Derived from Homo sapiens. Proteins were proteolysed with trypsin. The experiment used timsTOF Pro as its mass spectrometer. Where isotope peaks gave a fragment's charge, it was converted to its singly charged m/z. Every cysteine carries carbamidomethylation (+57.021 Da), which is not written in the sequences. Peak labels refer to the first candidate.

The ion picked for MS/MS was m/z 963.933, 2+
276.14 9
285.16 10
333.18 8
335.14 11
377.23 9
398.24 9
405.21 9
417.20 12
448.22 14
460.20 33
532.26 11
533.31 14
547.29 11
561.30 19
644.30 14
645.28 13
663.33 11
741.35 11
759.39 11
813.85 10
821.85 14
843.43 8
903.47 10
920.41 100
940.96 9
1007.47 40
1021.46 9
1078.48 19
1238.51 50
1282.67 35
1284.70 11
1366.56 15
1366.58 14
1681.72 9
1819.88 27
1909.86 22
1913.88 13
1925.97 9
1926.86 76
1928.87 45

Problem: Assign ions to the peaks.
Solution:
663.33 → y(5)
920.41 → y(7) +PC
1021.46 → y(8) +T
1078.48 → y(9) +G
1238.51 → y(10) +C
1366.56 → y(11) +Q
821.85 → y(13) 2+ +YL
285.16 → b(3) +GQV
448.22 → b(4) +Y
561.30 → b(5) +L
1007.47 → b(9)
532.26 → y(4)-NH3
533.31 → a(5)
1926.86 → parent
405.21 → YLQ internal

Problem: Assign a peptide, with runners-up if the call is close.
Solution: {"GQVYLQCGTPCNLTCR": "99%"}